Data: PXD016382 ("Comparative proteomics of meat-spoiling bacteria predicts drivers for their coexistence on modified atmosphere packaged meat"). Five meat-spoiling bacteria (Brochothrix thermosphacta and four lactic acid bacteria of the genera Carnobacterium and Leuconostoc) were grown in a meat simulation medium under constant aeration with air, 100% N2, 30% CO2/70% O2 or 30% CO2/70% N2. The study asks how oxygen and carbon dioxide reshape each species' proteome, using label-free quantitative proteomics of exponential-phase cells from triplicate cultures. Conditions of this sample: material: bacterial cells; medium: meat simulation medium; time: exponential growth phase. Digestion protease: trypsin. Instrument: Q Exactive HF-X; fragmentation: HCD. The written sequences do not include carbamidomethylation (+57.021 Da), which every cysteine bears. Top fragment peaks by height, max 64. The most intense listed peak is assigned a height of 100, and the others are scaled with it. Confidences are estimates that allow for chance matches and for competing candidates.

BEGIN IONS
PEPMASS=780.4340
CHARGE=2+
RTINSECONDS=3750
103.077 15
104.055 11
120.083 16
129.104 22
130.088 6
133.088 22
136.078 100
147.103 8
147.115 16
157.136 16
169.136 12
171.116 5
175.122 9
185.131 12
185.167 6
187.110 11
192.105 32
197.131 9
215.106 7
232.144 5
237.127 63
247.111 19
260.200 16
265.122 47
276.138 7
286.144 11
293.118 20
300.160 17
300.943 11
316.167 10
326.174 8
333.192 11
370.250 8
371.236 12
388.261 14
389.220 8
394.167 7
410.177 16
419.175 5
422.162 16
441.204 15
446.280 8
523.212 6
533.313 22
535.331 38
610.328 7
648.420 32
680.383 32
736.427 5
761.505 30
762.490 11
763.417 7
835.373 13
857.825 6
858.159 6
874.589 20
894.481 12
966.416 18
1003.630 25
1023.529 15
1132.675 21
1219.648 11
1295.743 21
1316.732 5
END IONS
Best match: YTYEELLLFQLK (very high, 99%)
Precursor mass error: +16.1 ppm; Share of listed intensity explained: 57%; Backbone bonds with an ion: 10 of 11; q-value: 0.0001; Observed mass: 1558.853 Da; Stretches of unproven order: Y1-T2
Fragment matches: immonium F at 120.083 | y1-H2O at 129.104 | y1-NH3 at 130.088 | immonium Y at 136.078 | y1 at 147.115 | a2 at 237.127 | b2-H2O at 247.111 | y2 at 260.200 | b2 at 265.122 | FQ internal at 276.138 | YE internal at 293.118 | y3-H2O at 370.250 | y3-NH3 at 371.236 | y3 at 388.261 | TYE internal at 394.167 | b3-H2O at 410.177 | YEE internal at 422.162 | TYEE internal at 523.212 | y4 at 535.331 | y5 at 648.420 | y6 at 761.505 | y7 at 874.589 | y8 at 1003.630 | y9 at 1132.675 | y10 at 1295.743